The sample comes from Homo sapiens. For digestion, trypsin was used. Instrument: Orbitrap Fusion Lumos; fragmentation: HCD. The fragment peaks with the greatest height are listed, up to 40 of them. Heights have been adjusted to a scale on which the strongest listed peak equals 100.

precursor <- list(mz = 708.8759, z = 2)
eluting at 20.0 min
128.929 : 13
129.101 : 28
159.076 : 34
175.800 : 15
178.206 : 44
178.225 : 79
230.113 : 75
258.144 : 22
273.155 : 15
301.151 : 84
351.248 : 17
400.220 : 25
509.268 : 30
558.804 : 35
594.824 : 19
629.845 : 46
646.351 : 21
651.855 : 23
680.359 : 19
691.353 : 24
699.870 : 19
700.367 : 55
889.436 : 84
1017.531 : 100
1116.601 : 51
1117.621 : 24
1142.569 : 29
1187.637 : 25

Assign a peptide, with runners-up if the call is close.
SAAAVKNEK[GG]EQK (99%)

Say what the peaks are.
129.10 is y1-H2O | 159.08 is b2 | 230.11 is b3 | 258.14 is y2-NH3 | 273.16 is a4 | 301.15 is b4 | 400.22 is b5 | 509.27 is y7++ | 558.80 is y8++ | 629.85 is y10++ | 646.35 is y4 | 699.87 is prec-H2O++ | 700.37 is prec-NH3++ | 889.44 is y6 | 1017.53 is y7 | 1116.60 is y8 | 1142.57 is b10 | 1187.64 is y9

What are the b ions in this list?
b2, b3, b4, b5 and b10.

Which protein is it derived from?
E3 ubiquitin-protein ligase RNF213 (RNF213, Q63HN8), residues 348 to 359.

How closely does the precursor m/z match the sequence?
Computed m/z 708.8757, giving +0.3 ppm error.